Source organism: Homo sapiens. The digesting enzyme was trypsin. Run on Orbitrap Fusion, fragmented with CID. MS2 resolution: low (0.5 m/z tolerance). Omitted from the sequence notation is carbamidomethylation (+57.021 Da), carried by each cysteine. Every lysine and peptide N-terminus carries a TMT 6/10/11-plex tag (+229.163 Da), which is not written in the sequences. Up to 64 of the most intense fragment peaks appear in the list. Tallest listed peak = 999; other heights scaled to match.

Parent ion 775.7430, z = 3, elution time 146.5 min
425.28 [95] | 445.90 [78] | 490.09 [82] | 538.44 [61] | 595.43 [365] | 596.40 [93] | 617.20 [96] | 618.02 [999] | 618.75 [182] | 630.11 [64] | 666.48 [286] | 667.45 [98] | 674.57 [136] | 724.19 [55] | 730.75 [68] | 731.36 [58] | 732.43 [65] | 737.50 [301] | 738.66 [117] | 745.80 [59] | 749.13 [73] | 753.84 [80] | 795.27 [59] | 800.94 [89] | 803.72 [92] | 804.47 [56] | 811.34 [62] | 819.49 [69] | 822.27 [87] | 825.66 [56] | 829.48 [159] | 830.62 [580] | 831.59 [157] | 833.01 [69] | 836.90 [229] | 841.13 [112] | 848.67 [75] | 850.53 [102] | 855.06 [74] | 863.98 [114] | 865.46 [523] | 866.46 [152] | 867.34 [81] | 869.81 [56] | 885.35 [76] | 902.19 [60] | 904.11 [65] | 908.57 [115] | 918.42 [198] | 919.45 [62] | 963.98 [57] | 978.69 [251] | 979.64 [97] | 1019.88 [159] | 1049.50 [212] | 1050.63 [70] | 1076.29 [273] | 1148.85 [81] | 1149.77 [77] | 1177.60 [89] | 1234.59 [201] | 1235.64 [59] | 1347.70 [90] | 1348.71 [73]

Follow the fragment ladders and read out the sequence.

For precursor m/z 775.7430 and charge 3+: neutral mass 2324.207 Da.

Beginning at water plus a proton (19.018), read the y ions from the C-terminus:
y? 425.28: +406.26 = an unread stretch
y? 538.44: +113.16 = L/I
y? 595.43: +56.99 = G
y? 666.48: +71.05 = A
y? 737.50: +71.02 = A
y? 865.46: +127.96 = Q
y? 978.69: +113.23 = L/I
y? 1148.85: +170.16 = perhaps A + V, or G + L/I (order unknown)
From the last y ion to the intact peptide (MH+): 1176.36 = an unread stretch

Here is the b series, read from the N-terminus and starting from a proton (1.007):
b? 732.43: +731.42 = an unread stretch
b? 918.42: +185.99 = W
b? 1049.50: +131.08 = M
b? 1177.60: +128.10 = Q
b? 1234.59: +56.99 = G
b? 1347.70: +113.11 = L/I

Sequence with mass gaps: (731.42 Da)WMQGLLQAAGL(406.26 Da). I and L are not distinguished.

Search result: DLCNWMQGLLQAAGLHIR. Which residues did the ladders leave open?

731.42: (+229.16)-DLC(+57.02)N, 731.348 by calculation
406.26: HIR, 406.244 by calculation
Calculated mass 2324.208 Da; observed 2324.207 Da.

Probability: 0.99
Explained peaks: 618.02: b8(2+); 830.62: b12(2+); 865.46: y8; 595.43: y5; 737.50: y7; 666.48: y6; 1076.29: b17(2+); 978.69: y9; 1049.50: b6; 1234.59: b8; 918.42: b5; 1019.88: b16(2+); 866.46: y8 13C; 674.57: b9(2+); 738.66: y7 13C; 667.45: y6 13C; 979.64: y9 13C; 425.28: y3; 596.40: y5 13C; 1347.70: b9; 1177.60: b7; 490.09: y9(2+); 1148.85: y11; 1348.71: b9 13C; 1050.63: b6 13C; 732.43: b4; 919.45: b5 13C; 538.44: y4; 1235.64: b8 13C